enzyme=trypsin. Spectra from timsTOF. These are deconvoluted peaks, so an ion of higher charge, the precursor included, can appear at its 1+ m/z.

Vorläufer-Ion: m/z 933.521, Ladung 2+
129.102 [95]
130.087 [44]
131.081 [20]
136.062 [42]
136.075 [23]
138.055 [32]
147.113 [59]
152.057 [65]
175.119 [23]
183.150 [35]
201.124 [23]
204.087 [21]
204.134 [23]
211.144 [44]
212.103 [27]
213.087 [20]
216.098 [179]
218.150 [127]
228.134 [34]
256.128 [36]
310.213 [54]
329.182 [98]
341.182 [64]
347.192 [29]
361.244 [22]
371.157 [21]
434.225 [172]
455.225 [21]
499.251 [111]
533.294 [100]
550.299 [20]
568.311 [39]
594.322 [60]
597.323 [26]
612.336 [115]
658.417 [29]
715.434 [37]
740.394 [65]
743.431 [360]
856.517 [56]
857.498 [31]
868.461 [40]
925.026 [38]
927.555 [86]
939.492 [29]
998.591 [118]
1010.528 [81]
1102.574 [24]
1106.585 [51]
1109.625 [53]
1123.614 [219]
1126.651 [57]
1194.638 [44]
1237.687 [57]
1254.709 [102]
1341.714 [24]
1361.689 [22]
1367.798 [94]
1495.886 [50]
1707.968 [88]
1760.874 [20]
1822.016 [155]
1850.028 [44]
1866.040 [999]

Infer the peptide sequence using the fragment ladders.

At charge 2+, a precursor m/z of 933.521 gives a neutral mass of 1865.027 Da.

For the y series, read from the C-terminus and start from water plus a proton (19.018):
y1 147.113: +128.095 = K
y2 218.150: +71.037 = A
y3 347.192: +129.042 = E
y4 434.225: +87.033 = S
y5 533.294: +99.069 = V
y7 743.431: +210.137 = maybe L/I + P; order not shown
y8 856.517: +113.086 = L/I
y9 927.555: +71.038 = A
y10 998.591: +71.036 = A
y11 1126.651: +128.060 = Q
y12 1254.709: +128.058 = Q
y13 1367.798: +113.089 = L/I
y14 1495.886: +128.088 = K
y16 1707.968: +212.082 = maybe D + P; order not shown
From the last y ion up to MH+: 158.07 = T with the terminal +57.02

b-ion series, N-terminus onward, starting at 1.007 (a proton):
b? 256.128: +255.121 = a gap, not read here
b? 371.157: +115.029 = D
b? 499.251: +128.094 = K
b? 612.336: +113.085 = L/I
b? 740.394: +128.058 = Q
b? 868.461: +128.067 = Q
b? 939.492: +71.031 = A
b? 1010.528: +71.036 = A
b? 1123.614: +113.086 = L/I

Joining the ladders at b 256.128 and y 1707.968: 97.05 = P

The steps fix (cam)-TPDKLQQAAL<gap 210.137>VSEAK, where a mass stands for residues that they leave open. L = Leu or Ile.

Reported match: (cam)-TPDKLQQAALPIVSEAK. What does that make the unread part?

210.137 Da is PI, whose residues add up to 210.137.
The whole peptide comes to 1865.026 Da, against 1865.027 measured.

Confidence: very likely
Matched peaks: parent = 1866.04, y7 = 743.43, b10 = 1123.61, y4 = 434.23, y2 = 218.15, y10 = 998.59, b5 = 612.34, b4 = 499.25, y12 = 1254.71, y5 = 533.29, y3-H2O = 329.18, y1-H2O = 129.10, y13 = 1367.80, y16 = 1707.97, y9 = 927.56, b9 = 1010.53, b6 = 740.39, int(PDK) = 341.18, b5-H2O = 594.32, y1 = 147.11, y11 = 1126.65, y12-NH3 = 1237.69, y8 = 856.52, int(PIV) = 310.21, y11-NH3 = 1109.63, b10-NH3 = 1106.59, y14 = 1495.89, y1-NH3 = 130.09, int(LP) = 211.14, b7 = 868.46, b2 = 256.13, int(LP-CO) = 183.15, a2 = 228.13, y3 = 347.19, b8 = 939.49, int(PIVSEA) = 597.32, y2-NH3 = 201.12, b3 = 371.16, int(PD) = 213.09, a1 = 131.08